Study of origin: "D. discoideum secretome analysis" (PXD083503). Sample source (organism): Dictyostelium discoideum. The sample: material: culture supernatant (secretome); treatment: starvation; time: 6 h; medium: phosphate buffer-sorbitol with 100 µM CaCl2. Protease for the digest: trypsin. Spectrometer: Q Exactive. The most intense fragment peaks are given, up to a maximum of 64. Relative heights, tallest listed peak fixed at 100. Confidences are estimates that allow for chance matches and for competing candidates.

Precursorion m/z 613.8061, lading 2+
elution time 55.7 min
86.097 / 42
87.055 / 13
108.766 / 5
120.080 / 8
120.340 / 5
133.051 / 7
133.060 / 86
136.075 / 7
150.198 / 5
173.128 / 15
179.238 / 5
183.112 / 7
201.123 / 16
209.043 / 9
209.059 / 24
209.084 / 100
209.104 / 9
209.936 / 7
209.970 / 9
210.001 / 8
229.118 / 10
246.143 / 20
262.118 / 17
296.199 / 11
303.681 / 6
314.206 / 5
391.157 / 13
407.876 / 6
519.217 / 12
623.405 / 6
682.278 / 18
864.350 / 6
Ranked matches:
  NFEQYVLSLN [99%]
Elemental formula: C56H83N13O18; Monoisotopic mass: 1225.5979 Da; Precursor error: -0.2 ppm; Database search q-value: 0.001; Measured neutral mass: 1225.598 Da
Fragment matches: 133.06 = y1 | 86.10 = imm. L/I | 246.14 = y2 | 682.28 = b5 | 262.12 = b2 | 201.12 = internal-LS | 173.13 = internal-LS-CO | 391.16 = b3 | 87.06 = a1 | 519.22 = b4 | 229.12 = y2-NH3 | 120.08 = imm. F | 136.08 = imm. Y | 183.11 = internal-LS-H2O | 314.21 = internal-LSL